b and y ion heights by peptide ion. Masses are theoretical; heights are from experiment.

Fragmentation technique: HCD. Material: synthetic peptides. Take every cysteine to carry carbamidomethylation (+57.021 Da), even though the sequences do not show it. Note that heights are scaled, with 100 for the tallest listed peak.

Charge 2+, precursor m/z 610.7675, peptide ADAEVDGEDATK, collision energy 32
MZ 147.113 INT 5 = y1
MZ 187.071 INT 46 = b2
MZ 248.160 INT 11 = y2
MZ 258.108 INT 40 = b3
MZ 319.198 INT 14 = y3
MZ 387.151 INT 25 = b4
MZ 417.696 INT 1 = y8 2+
MZ 434.225 INT 14 = y4
MZ 486.219 INT 4 = b5
MZ 563.267 INT 5 = y5
MZ 601.246 INT 1 = b6
MZ 620.289 INT 47 = y6
MZ 735.316 INT 100 = y7
MZ 834.384 INT 91 = y8
MZ 963.427 INT 28 = y9
MZ 1034.464 INT 23 = y10
MZ 1149.491 INT 3 = y11

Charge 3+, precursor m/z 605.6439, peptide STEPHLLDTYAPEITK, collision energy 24
MZ 147.113 INT 3 = y1
MZ 189.087 INT 24 = b2
MZ 248.160 INT 6 = y2
MZ 276.624 INT 1 = b5 2+
MZ 294.174 INT 34 = y5 2+
MZ 318.130 INT 2 = b3
MZ 329.692 INT 14 = y6 2+
MZ 333.166 INT 2 = b6 2+
MZ 361.245 INT 5 = y3
MZ 389.708 INT 2 = b7 2+
MZ 411.224 INT 6 = y7 2+
MZ 415.182 INT 1 = b4
MZ 447.222 INT 4 = b8 2+
MZ 461.748 INT 4 = y8 2+
MZ 490.287 INT 3 = y4
MZ 497.746 INT 8 = b9 2+
MZ 519.261 INT 1 = y9 2+
MZ 552.241 INT 2 = b5
MZ 575.803 INT 1 = y10 2+
MZ 579.277 INT 6 = b10 2+
MZ 587.340 INT 100 = y5
MZ 614.796 INT 5 = b11 2+
MZ 632.345 INT 1 = y11 2+
MZ 658.377 INT 53 = y6
MZ 665.325 INT 4 = b6
MZ 700.875 INT 13 = y12 2+
MZ 727.844 INT 1 = b13 2+
MZ 749.401 INT 24 = y13 2+
MZ 778.409 INT 4 = b7
MZ 784.386 INT 1 = b14 2+
MZ 813.922 INT 15 = y14 2+
MZ 821.440 INT 17 = y7
MZ 834.909 INT 1 = b15 2+
MZ 864.446 INT 4 = y15 2+
MZ 893.436 INT 7 = b8
MZ 922.488 INT 6 = y8
MZ 994.484 INT 16 = b9
MZ 1037.515 INT 6 = y9
MZ 1150.599 INT 3 = y10
MZ 1157.547 INT 5 = b10
MZ 1228.584 INT 4 = b11
MZ 1263.683 INT 1 = y11
MZ 1454.680 INT 1 = b13

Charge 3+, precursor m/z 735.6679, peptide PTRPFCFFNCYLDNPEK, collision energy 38
MZ 147.113 INT 27 = y1
MZ 187.108 INT 2 = y3 2+
MZ 199.108 INT 16 = b2
MZ 244.129 INT 2 = y4 2+
MZ 276.155 INT 10 = y2
MZ 355.209 INT 40 = b3
MZ 373.208 INT 100 = y3
MZ 380.184 INT 43 = b6 2+
MZ 439.716 INT 30 = y7 2+
MZ 453.718 INT 15 = b7 2+
MZ 487.251 INT 40 = y4
MZ 527.252 INT 7 = b8 2+
MZ 584.274 INT 8 = b9 2+
MZ 599.330 INT 22 = b5
MZ 602.278 INT 34 = y5
MZ 715.362 INT 43 = y6
MZ 759.361 INT 28 = b6
MZ 878.425 INT 90 = y7
MZ 906.429 INT 41 = b7
MZ 1038.456 INT 12 = y8
MZ 1053.497 INT 13 = b8
MZ 1152.499 INT 12 = y9
MZ 1167.540 INT 13 = b9

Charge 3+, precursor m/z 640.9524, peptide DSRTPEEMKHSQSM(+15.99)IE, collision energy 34
MZ 148.060 INT 100 = y1
MZ 203.066 INT 10 = b2
MZ 261.145 INT 42 = y2
MZ 279.138 INT 10 = b5 2+
MZ 343.659 INT 9 = b6 2+
MZ 359.167 INT 12 = b3
MZ 408.180 INT 16 = y3
MZ 408.180 INT 16 = b7 2+
MZ 460.215 INT 25 = b4
MZ 686.310 INT 23 = b6
MZ 713.823 INT 20 = b12 2+
MZ 757.339 INT 29 = b13 2+
MZ 815.353 INT 36 = b7
MZ 830.856 INT 50 = b14 2+
MZ 946.393 INT 18 = b8
MZ 1074.488 INT 14 = b9

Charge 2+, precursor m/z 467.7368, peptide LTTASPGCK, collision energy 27
MZ 147.113 INT 13 = y1
MZ 215.139 INT 47 = b2
MZ 360.671 INT 11 = y7 2+
MZ 461.218 INT 43 = y4
MZ 548.250 INT 30 = y5
MZ 619.287 INT 25 = y6
MZ 720.334 INT 100 = y7
MZ 821.382 INT 31 = y8

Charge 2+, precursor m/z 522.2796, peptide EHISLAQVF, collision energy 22
MZ 166.086 INT 57 = y1
MZ 265.155 INT 30 = y2
MZ 267.109 INT 2 = b2
MZ 326.177 INT 4 = b6 2+
MZ 380.193 INT 3 = b3
MZ 390.206 INT 37 = b7 2+
MZ 393.213 INT 2 = y3
MZ 439.740 INT 30 = b8 2+
MZ 464.250 INT 1 = y4
MZ 467.225 INT 2 = b4
MZ 580.309 INT 5 = b5
MZ 651.346 INT 16 = b6
MZ 779.405 INT 100 = b7
MZ 878.473 INT 49 = b8

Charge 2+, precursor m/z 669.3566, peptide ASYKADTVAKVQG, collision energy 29
MZ 159.076 INT 8 = b2
MZ 204.098 INT 91 = y2
MZ 303.166 INT 52 = y3
MZ 322.140 INT 6 = b3
MZ 369.177 INT 5 = b7 2+
MZ 431.261 INT 40 = y4
MZ 450.235 INT 21 = b4
MZ 454.230 INT 4 = b9 2+
MZ 502.298 INT 48 = y5
MZ 508.790 INT 64 = y10 2+
MZ 518.277 INT 8 = b10 2+
MZ 521.272 INT 47 = b5
MZ 567.811 INT 100 = b11 2+
MZ 590.322 INT 39 = y11 2+
MZ 601.367 INT 15 = y6
MZ 631.841 INT 86 = b12 2+
MZ 633.838 INT 16 = y12 2+
MZ 636.299 INT 40 = b6
MZ 702.414 INT 31 = y7
MZ 737.346 INT 20 = b7
MZ 817.441 INT 45 = y8
MZ 836.415 INT 52 = b8
MZ 888.479 INT 88 = y9
MZ 907.452 INT 77 = b9
MZ 1016.573 INT 19 = y10
MZ 1035.547 INT 47 = b10
MZ 1134.615 INT 52 = b11
MZ 1179.637 INT 4 = y11

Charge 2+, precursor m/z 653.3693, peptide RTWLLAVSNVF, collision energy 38
MZ 166.086 INT 26 = y1
MZ 265.155 INT 11 = y2
MZ 335.705 INT 9 = b5 2+
MZ 371.224 INT 15 = b6 2+
MZ 420.758 INT 2 = b7 2+
MZ 444.235 INT 3 = b3
MZ 464.274 INT 5 = b8 2+
MZ 557.319 INT 30 = b4
MZ 570.830 INT 7 = b10 2+
MZ 670.404 INT 57 = b5
MZ 741.441 INT 100 = b6
MZ 840.509 INT 32 = b7
MZ 927.541 INT 22 = b8
MZ 1041.584 INT 83 = b9
MZ 1140.652 INT 2 = b10

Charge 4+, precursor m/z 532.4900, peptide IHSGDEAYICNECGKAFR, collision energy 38
MZ 175.119 INT 47 = y1
MZ 251.150 INT 80 = b2
MZ 322.187 INT 30 = y2
MZ 338.182 INT 17 = b3
MZ 369.689 INT 20 = y6 2+
MZ 393.224 INT 71 = y3
MZ 434.211 INT 7 = y7 2+
MZ 491.232 INT 19 = y8 2+
MZ 510.231 INT 32 = b5
MZ 521.319 INT 18 = y4
MZ 571.247 INT 100 = y9 2+
MZ 578.341 INT 51 = y5
MZ 627.790 INT 29 = y10 2+
MZ 639.273 INT 60 = b6
MZ 710.310 INT 84 = b7
MZ 738.372 INT 88 = y6
MZ 867.414 INT 56 = y7
MZ 873.374 INT 36 = b8
MZ 981.457 INT 55 = y8
MZ 1141.488 INT 31 = y9

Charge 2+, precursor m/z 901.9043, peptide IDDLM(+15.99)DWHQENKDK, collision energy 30
MZ 147.113 INT 27 = y1
MZ 229.118 INT 23 = b2
MZ 262.140 INT 38 = y2
MZ 344.145 INT 100 = b3
MZ 457.229 INT 30 = b4
MZ 504.278 INT 27 = y4
MZ 633.320 INT 26 = y5
MZ 719.292 INT 24 = b6
MZ 730.335 INT 58 = y11 2+
MZ 761.379 INT 40 = y6
MZ 787.849 INT 60 = y12 2+
MZ 845.362 INT 35 = y13 2+
MZ 898.438 INT 66 = y7
MZ 1084.517 INT 59 = y8
MZ 1199.544 INT 57 = y9
MZ 1299.531 INT 36 = b10